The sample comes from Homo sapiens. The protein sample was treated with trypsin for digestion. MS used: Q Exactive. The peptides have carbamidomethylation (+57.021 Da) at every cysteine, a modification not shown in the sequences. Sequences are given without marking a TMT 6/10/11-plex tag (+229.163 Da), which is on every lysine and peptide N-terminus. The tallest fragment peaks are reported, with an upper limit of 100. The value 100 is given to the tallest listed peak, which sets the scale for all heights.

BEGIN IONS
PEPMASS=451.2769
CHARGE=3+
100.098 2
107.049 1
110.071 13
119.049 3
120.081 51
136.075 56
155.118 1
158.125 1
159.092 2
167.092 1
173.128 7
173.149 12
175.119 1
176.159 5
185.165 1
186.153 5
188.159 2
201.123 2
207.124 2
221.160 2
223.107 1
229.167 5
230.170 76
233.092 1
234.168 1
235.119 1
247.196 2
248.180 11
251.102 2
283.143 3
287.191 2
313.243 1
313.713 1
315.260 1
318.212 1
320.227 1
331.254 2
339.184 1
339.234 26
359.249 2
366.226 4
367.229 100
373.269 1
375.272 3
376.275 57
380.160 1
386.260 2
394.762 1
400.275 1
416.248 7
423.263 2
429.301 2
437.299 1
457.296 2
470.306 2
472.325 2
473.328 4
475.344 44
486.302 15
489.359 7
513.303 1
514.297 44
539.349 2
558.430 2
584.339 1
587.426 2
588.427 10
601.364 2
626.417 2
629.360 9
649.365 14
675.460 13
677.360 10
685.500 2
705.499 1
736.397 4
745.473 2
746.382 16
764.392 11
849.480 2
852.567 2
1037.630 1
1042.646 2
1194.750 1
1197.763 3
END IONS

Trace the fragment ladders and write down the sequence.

From precursor m/z 451.2769 and charge 3+, the neutral mass comes to 1350.809 Da.

y fragments, read from the C-terminus, starting with one water and one proton (19.018):
y1 376.275: +357.257 = K(+229.16)
y2 475.344: +99.069 = V
y3 588.427: +113.083 = L/I
y4 675.460: +87.033 = S
Delta mass, final y ion to intact peptide (MH+): 676.36 = a gap (residues unknown)

b ladder as read from the N-terminus, with a proton (1.007) as the base:
b1 367.229: +366.222 = H with the terminal +229.16
b2 514.297: +147.068 = F
b3 677.360: +163.063 = Y
b4 764.392: +87.032 = S
How far from the last b ion to MH+ minus water? 569.41 = a gap (residues unknown)

The peptide HFYSLVK is the match, with a theoretical mass of 1350.807 Da. The ladders do not distinguish L from I.

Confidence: 99%
Interpreted peaks: 110.071 [H immonium], 120.081 [F immonium], 136.075 [Y immonium], 173.128 [int. SL-CO], 201.123 [int. SL], 223.107 [int. YS-CO], 230.170 [cleaved tag], 233.092 [int. YS-H2O], 251.102 [int. YS], 339.184 [b3++], 339.234 [a1], 359.249 [y1-NH3], 367.229 [b1], 376.275 [y1], 475.344 [y2], 486.302 [a2], 514.297 [b2], 588.427 [y3], 649.365 [a3], 675.460 [y4], 677.360 [b3], 736.397 [a4], 746.382 [b4-H2O], 764.392 [b4]